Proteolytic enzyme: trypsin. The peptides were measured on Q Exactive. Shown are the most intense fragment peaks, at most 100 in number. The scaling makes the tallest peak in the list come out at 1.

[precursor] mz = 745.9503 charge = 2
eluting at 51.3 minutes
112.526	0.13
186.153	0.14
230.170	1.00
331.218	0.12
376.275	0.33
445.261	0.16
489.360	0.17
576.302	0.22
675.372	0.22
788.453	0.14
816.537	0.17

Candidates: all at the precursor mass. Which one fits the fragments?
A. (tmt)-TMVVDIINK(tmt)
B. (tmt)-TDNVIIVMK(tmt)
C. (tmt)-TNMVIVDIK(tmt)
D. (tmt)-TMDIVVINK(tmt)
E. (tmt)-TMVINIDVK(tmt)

Option C, (tmt)-TNMVIVDIK(tmt). Count the b and y ions that match: 2 for A, 2 for B, 8 for C, 2 for D and 3 for E.

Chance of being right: 0.99
Assignments: 230.17 -> whole tag; 376.28 -> y1; 576.30 -> b3; 675.37 -> b4; 489.36 -> y2; 816.54 -> y5; 445.26 -> b2; 788.45 -> b5; 331.22 -> b1